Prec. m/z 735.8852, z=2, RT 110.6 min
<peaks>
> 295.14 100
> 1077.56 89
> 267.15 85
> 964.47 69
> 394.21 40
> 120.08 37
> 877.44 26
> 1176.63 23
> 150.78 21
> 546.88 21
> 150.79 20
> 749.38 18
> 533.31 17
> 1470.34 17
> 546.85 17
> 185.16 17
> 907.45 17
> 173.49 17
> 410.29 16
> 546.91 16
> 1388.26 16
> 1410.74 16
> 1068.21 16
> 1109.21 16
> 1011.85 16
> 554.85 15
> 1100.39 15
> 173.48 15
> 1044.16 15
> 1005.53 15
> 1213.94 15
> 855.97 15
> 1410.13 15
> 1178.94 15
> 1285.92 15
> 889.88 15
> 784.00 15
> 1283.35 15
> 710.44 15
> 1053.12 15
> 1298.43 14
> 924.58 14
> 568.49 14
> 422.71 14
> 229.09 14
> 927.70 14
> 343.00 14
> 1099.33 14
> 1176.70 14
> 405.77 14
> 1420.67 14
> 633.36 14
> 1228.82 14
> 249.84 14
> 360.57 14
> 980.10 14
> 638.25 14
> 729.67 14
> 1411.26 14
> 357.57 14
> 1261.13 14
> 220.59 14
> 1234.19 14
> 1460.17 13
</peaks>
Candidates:
- FFVLSQTDSLWK (prob. 0.99)
Modified residues: none
Formula: C71H103N15O19
Bond coverage: 6 of 11
From protein: Protein translocase subunit SecA (CHLRE_12g517900v5, A0A2K3D3X9)
Residues: 914-925
Observed mass: 1469.756 Da
Peaks accounted for:
120.08 → imm(F)
267.15 → a2
295.14 → b2
394.21 → b3
533.31 → y4
749.38 → y6
877.44 → y7
964.47 → y8
1077.56 → y9
1176.63 → y10

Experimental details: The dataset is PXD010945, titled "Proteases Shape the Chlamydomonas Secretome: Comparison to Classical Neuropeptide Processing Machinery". Origin (species): Chlamydomonas reinhardtii. Sample conditions: material: soluble secretome of mating gametes; extract: SDS-PAGE gel slice, tryptic digest. Digestion was done with trypsin. Analysis was carried out on Orbitrap Fusion.